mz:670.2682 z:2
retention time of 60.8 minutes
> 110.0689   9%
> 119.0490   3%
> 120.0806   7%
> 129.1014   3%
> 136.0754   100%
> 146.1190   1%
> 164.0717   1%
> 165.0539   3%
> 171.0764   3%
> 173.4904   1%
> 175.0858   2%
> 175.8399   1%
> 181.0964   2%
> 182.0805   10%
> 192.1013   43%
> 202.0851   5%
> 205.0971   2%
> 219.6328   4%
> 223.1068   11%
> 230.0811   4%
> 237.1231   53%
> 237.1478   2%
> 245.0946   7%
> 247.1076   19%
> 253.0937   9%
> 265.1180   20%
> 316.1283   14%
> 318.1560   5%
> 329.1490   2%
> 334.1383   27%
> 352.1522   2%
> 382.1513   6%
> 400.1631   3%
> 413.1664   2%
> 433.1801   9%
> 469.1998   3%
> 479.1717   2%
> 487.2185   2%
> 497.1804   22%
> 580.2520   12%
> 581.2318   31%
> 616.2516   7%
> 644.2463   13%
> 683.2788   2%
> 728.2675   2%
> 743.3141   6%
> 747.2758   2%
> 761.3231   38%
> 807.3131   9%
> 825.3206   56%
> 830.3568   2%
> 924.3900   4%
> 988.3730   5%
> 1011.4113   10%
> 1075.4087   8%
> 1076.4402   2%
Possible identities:
1. YTSYPM(ox)HDFY (prob. 99%)
PTMs: oxidation on M6
Formula: C63H78N12O19S
Theoretical neutral mass: 1338.5227 Da
Mass error: -0.6 ppm
Cleavages seen: 7 of 9
Species: Homo sapiens
Matched peaks:
110.0689: Imm-H
120.0806: Imm-F
136.0754: Imm-Y
164.0717: y1-H2O
182.0805: y1
237.1231: a2
245.0946: internal PM(ox)
247.1076: b2-H2O
253.0937: internal HD
265.1180: b2
329.1490: y2
334.1383: b3-H2O
352.1522: b3
382.1513: internal PM(ox)H
400.1631: internal HDF
413.1664: y6^2+
497.1804: internal PM(ox)HD
581.2318: y4
644.2463: internal PM(ox)HDF
728.2675: y5
761.3231: y6-CH4SO
807.3131: y6-H2O
825.3206: y6
924.3900: y7-CH4SO
988.3730: y7
1011.4113: y8-CH4SO
1075.4087: y8

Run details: The specimen is from Homo sapiens. Sample conditions: extract: MHC class I immunoprecipitated peptides. Measurement was carried out with no protease digestion. The instrument was orbitrap.